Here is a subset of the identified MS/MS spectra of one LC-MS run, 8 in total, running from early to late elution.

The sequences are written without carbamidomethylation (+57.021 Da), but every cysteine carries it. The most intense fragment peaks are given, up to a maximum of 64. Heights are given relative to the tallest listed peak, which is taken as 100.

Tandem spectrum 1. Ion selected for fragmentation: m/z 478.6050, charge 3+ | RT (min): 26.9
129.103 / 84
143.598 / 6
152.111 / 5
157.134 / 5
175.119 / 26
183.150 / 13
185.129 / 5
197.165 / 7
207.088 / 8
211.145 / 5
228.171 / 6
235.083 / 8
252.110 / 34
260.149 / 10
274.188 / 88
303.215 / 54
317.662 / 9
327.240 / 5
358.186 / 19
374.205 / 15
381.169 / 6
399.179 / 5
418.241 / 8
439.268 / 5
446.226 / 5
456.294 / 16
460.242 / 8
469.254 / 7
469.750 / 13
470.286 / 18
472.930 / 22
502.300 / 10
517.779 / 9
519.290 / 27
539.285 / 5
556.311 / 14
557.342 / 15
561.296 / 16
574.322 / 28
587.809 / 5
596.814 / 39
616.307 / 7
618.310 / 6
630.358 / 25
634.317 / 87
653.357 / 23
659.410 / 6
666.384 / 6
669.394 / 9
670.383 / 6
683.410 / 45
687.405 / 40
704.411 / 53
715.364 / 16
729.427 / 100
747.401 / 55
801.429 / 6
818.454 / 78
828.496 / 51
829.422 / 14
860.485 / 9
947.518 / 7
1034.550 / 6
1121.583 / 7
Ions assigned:
- 175.12: y1 +R
- 303.22: y2 +K
- 152.11: y2 2+
- 418.24: y3 +D
- 519.29: y4 +T
- 260.15: y4 2+
- 634.32: y5 +D
- 317.66: y5 2+
- 747.40: y6 +L
- 374.21: y6 2+
- 860.49: y7 +L
- 947.52: y8 +S
- 1034.55: y9 +S
- 517.78: y9 2+
- 1121.58: y10 +S
- 561.30: y10 2+
- 596.81: y11 2+ +A
- 653.36: y12 2+ +L
- 574.32: b6
- 687.41: b7 +L
- 143.60: y2-NH3 2+
- 616.31: y5-H2O
- 587.81: y11-H2O 2+
- 556.31: b6-H2O
- 669.39: b7-H2O
- 670.38: b7-NH3
- 659.41: a7
- 472.93: precursor-NH3 3+
- 157.13: LA-CO internal
- 185.13: LA internal
ID: KLASSSLLDTDKR, probability 0.99
Probable second peptide in the scan: KVVQLDVR (2+), giving b2 228.17, y2 274.19, b3 327.24, y4 502.30, y5 630.36, b6 683.41, y6 729.43, y7 828.50

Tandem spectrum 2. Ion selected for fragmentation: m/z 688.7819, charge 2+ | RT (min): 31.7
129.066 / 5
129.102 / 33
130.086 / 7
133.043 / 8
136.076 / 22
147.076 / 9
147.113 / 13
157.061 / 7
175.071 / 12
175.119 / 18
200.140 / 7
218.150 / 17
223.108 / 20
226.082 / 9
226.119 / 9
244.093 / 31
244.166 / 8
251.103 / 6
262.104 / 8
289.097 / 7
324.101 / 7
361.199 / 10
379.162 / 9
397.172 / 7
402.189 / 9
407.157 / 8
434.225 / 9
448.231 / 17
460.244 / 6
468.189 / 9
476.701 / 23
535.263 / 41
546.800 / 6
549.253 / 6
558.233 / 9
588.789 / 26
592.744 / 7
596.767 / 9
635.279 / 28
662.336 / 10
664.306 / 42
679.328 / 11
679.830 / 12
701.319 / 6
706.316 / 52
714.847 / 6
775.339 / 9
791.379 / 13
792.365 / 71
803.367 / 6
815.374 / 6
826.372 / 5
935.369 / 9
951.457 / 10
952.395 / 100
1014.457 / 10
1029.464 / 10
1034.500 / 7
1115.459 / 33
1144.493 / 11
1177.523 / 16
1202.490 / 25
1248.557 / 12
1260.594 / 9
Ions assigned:
- 175.12: y1 +R
- 361.20: y2 +W
- 448.23: y3 +S
- 535.26: y4 +S
- 664.31: y5 +E
- 792.37: y6 +Q
- 952.40: y7 +C
- 476.70: y7 2+
- 1115.46: y8 +Y
- 558.23: y8 2+
- 1202.49: y9 +S
- 175.07: b2 +SS
- 262.10: b3 +S
- 775.34: y6-NH3
- 935.37: y7-NH3
- 468.19: y7-NH3 2+
- 592.74: y9-H2O 2+
- 157.06: b2-H2O
- 244.09: b3-H2O
- 407.16: b4-H2O
- 147.08: a2
- 223.11: SY-CO internal
- 251.10: SY internal
- 289.10: CQ internal
- 324.10: YC internal
- 133.04: immonium C(cam)
- 136.08: immonium Y
ID: SSSYCQESSWR, probability 0.99

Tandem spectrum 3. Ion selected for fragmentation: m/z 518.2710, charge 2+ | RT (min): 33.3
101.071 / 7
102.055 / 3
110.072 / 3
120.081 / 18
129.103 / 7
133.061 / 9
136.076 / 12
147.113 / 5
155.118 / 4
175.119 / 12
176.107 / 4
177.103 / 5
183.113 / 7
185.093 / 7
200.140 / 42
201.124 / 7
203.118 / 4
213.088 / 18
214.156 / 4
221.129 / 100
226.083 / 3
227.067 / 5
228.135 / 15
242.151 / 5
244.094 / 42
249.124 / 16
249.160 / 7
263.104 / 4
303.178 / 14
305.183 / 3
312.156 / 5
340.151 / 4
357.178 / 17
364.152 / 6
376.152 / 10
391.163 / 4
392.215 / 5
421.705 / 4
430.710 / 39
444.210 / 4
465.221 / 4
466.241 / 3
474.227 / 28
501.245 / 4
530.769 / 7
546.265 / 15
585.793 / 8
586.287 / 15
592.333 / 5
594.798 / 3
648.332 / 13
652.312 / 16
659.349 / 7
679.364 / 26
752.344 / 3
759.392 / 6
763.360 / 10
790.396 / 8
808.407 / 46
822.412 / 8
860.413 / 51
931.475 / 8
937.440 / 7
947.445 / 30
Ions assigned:
- 147.11: y1 +K
- 305.18: y3 +SA
- 392.22: y4 +S
- 592.33: y6 +SL
- 679.36: y7 +S
- 808.41: y8 +E
- 228.14: b2 +NL
- 357.18: b3 +E
- 444.21: b4 +S
- 129.10: y1-H2O
- 201.12: y2-NH3
- 790.40: y8-H2O
- 340.15: b3-NH3
- 200.14: a2
- 102.06: immonium E
ID: NLESSLSSAK, probability 0.99
Probable second peptide in the scan: PDYLGADQR (2+), giving y1 175.12, b2 213.09, y2 303.18, b3 376.15, y5 546.27, y6 659.35, y7 822.41, y8 937.44

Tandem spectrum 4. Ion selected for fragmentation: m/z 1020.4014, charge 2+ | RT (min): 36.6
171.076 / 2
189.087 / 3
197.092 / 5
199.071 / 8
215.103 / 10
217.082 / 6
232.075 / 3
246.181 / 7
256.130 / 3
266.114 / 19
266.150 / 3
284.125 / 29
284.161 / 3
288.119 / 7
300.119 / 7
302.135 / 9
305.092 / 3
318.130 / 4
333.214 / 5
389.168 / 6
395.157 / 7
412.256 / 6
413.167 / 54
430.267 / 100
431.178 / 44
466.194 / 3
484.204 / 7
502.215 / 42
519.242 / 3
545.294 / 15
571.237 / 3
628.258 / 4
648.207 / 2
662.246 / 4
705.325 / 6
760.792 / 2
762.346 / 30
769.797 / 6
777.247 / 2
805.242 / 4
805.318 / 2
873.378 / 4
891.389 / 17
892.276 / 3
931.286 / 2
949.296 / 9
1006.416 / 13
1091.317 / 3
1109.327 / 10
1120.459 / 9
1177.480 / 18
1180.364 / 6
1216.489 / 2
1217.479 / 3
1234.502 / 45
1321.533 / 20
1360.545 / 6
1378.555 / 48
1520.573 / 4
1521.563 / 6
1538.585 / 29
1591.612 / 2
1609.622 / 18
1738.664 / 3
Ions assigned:
- 246.18: y2 +VK
- 333.21: y3 +S
- 430.27: y4 +P
- 545.29: y5 +D
- 705.33: y6 +C
- 762.35: y7 +G
- 891.39: y8 +E
- 1006.42: y9 +D
- 1120.46: y10 +N
- 1177.48: y11 +G
- 1234.50: y12 +G
- 1321.53: y13 +S
- 1378.56: y14 +G
- 1538.59: y15 +C
- 769.80: y15 2+
- 1609.62: y16 +A
- 805.32: y16 2+
- 1738.66: y17 +E
- 215.10: b2 +[Acetyl]-AT
- 302.14: b3 +S
- 431.18: b4 +E
- 502.22: b5 +A
- 662.25: b6 +C
- 412.26: y4-H2O
- 873.38: y8-H2O
- 1216.49: y12-H2O
- 1217.48: y12-NH3
- 1360.55: y14-H2O
- 1520.57: y15-H2O
- 1521.56: y15-NH3
- 760.79: y15-H2O 2+
- 1591.61: y16-H2O
- 197.09: b2-H2O
- 284.13: b3-H2O
- 413.17: b4-H2O
- 484.20: b5-H2O
- 171.08: TS-H2O internal
- 189.09: TS internal
- 199.07: SE-H2O internal
- 217.08: SE internal
- 232.08: AC internal
- 266.15: PSV-H2O internal
- 284.16: PSV internal
- 288.12: SEA internal
- 300.12: DPS internal
- 305.09: CGS internal
- 318.13: TSE internal
- 389.17: TSEA internal
ID: [Acetyl]-ATSEACGSGGNDEGCDPSVK, probability 0.99

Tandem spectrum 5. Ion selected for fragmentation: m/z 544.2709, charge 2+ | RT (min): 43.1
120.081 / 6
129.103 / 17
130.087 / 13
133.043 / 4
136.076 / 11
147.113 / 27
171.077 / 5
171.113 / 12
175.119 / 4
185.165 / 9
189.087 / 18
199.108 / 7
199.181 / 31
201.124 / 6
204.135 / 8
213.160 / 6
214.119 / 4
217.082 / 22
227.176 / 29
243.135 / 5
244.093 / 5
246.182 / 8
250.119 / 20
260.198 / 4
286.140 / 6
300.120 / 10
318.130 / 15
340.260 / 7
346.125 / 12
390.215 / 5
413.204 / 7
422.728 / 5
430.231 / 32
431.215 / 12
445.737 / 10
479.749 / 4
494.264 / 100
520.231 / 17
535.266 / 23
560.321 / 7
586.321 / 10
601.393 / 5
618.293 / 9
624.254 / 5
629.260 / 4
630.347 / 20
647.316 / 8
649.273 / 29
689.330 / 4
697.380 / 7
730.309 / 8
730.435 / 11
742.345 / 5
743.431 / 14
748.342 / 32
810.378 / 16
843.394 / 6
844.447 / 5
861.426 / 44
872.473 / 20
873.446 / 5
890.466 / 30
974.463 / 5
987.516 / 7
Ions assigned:
- 147.11: y1 +K
- 260.20: y2 +L
- 560.32: y4 +NW
- 697.38: y5 +H
- 844.45: y6 +F
- 422.73: y6 2+
- 479.75: y7 2+ +N
- 244.09: b2 +EN
- 129.10: y1-H2O
- 130.09: y1-NH3
- 624.25: b5-H2O
- 535.27: precursor-H2O 2+
- 120.08: immonium F
ID: ENFHNWLK, probability 0.90
Probable second peptide in the scan: TPCEEILVK (2+), giving b2 199.11, y2 246.18, y5 601.39, b6 730.31, y6 730.44, b7 843.39, y7 890.47, y8 987.52

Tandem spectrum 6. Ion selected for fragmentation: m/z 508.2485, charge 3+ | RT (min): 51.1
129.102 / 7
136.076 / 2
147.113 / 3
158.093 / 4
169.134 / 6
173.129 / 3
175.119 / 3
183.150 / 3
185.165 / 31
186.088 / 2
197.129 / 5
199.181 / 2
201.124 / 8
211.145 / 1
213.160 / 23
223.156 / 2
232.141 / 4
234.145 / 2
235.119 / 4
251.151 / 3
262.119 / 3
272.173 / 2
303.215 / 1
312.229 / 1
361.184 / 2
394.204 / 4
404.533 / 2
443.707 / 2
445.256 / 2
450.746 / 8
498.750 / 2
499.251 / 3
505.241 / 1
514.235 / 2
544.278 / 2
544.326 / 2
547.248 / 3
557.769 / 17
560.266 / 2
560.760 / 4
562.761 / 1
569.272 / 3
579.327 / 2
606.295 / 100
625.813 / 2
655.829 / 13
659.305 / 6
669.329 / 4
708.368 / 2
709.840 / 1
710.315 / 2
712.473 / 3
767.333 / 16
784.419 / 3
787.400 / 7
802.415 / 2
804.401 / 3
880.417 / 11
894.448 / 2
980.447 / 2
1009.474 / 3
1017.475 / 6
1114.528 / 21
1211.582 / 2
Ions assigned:
- 175.12: y1 +R
- 303.22: y2 +K
- 579.33: y4 +FE
- 708.37: y5 +E
- 894.45: y6 +W
- 1009.47: y7 +D
- 505.24: y7 2+
- 569.27: y8 2+ +Q
- 625.81: y9 2+ +L
- 669.33: y10 2+ +S
- 186.09: b2 +NA
- 560.27: y8-H2O 2+
- 560.76: y8-NH3 2+
- 158.09: a2
ID: NASLQDWEFEKR, probability 0.90
Probable second peptide in the scan: IVVPPHLGYGEEGR (3+), giving b2 213.16, y2 232.14, b3 312.23, y3 361.18, y5 547.25, y6 710.32, y7 767.33, y8 880.42, y9 1017.48, y10 1114.53, y11 1211.58

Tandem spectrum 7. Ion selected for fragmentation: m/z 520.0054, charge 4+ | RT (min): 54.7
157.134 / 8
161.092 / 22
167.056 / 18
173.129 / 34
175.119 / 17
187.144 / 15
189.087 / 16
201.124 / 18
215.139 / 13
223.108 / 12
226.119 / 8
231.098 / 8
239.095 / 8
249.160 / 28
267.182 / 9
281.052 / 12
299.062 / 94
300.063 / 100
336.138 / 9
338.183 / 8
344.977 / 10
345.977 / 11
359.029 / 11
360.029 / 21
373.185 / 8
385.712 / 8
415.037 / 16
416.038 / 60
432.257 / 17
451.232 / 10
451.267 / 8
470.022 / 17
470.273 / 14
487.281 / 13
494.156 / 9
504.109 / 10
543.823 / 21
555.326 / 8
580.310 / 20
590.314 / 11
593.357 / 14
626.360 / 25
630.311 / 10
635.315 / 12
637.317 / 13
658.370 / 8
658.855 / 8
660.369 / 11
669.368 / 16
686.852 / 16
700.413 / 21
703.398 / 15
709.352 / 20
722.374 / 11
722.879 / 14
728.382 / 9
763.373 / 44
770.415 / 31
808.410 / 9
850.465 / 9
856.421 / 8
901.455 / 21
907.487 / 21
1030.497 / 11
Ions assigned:
- 555.33: y5
- 669.37: y6 +N
- 770.42: y7 +T
- 385.71: y7 2+
- 901.46: y8 +M
- 451.23: y8 2+
- 1030.50: y9 +E
- 630.31: y16 3+
- 189.09: b2 +TS
- 201.12: y2-NH3
- 451.27: y4-NH3
- 161.09: a2
ID: TSLDKIEEMEMTNSHLAK, probability 0.90

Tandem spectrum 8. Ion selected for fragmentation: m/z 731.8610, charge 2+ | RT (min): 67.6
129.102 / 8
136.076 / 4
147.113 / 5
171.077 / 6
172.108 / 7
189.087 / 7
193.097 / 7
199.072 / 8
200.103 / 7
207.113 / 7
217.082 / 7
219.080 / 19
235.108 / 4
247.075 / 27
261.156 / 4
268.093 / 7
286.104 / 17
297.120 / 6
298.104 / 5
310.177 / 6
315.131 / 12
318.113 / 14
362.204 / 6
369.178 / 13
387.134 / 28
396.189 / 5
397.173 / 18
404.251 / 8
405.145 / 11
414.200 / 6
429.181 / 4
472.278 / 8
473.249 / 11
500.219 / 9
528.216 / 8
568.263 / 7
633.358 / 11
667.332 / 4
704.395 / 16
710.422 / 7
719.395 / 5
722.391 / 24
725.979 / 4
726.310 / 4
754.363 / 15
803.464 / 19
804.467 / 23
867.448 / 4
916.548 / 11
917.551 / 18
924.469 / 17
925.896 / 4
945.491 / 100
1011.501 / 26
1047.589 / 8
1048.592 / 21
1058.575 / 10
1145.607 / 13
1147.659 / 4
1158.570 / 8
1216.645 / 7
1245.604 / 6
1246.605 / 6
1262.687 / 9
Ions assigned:
- 147.11: y1 +K
- 404.25: y4 +SLG
- 719.40: y7 +SEV
- 945.49: y9 +PE
- 473.25: y9 2+
- 1058.58: y10 +L
- 1145.61: y11 +S
- 1216.65: y12 +A
- 247.08: b2 +DM
- 318.11: b3 +A
- 405.15: b4 +S
- 129.10: y1-H2O
- 387.13: b4-H2O
- 500.22: b5-H2O
- 726.31: b7-H2O
- 219.08: a2
ID: DMASLPESEVSLGK, probability 0.99
Probable second peptide in the scan: QADVMIVAGTLTNK (2+), giving b2 200.10, y2 261.16, b3 315.13, y3 362.20, b4 414.20, y6 633.36, y7 704.40, y8 803.46, y9 916.55, y10 1047.59

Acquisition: The specimen is from Cricetulus griseus. The sample: strain: CHO-K1GS (non-antibody producing); material: cell pellet; medium: CD FortiCHO with 4 mM L-glutamine; treatment: cycloheximide before harvest; dose: 100 µg/ml for 5 min; time: 96 h (exponential phase). Digestion: trypsin. Instrument: Orbitrap Eclipse; fragmentation: HCD.